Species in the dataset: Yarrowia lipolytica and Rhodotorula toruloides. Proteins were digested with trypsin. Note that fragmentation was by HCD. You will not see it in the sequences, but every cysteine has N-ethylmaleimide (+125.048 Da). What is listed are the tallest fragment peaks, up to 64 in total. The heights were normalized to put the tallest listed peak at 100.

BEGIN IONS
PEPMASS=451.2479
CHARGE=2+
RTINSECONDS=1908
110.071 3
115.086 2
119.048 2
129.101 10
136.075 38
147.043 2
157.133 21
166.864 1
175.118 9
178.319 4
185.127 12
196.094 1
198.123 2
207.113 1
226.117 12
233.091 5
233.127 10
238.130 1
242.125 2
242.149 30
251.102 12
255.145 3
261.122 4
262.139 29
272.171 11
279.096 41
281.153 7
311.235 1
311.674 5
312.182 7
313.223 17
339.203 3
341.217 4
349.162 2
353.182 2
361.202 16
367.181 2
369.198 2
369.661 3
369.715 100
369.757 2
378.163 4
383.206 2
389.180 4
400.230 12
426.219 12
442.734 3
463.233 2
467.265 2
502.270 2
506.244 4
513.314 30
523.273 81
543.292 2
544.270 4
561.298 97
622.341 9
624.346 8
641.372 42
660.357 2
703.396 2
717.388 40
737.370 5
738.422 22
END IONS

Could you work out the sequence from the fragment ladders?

Neutral mass 900.481 Da (precursor m/z 451.2479, 2+).

y series from the C-terminal end, starting value H2O + H+ (19.018):
y1 175.118: +156.100 = R
y2 272.171: +97.053 = P
y3 400.230: +128.059 = Q
y4 513.314: +113.084 = L/I
y5 641.372: +128.058 = Q
y6 738.422: +97.050 = P
What is left from the last y ion to MH+: 163.07 = Y

From a start of one proton (1.007), the b ions read from the N-terminal end:
b2 261.122: +260.115 = a gap that could be L/I + M(+15.99), or P + Y
b3 389.180: +128.058 = Q

The matched peptide reads YPQLQPR and has a calculated mass of 900.482 Da. The ladders do not distinguish L from I.

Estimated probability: 0.99
Interpreted peaks:
175.12  y1
272.17  y2
400.23  y3
513.31  y4
641.37  y5
738.42  y6
369.72  y6++
261.12  b2
389.18  b3
255.15  y2-NH3
383.21  y3-NH3
624.35  y5-NH3
361.20  y6-NH3++
233.13  a2
442.73  p-NH3++
339.20  internal PQL
136.08  Y immonium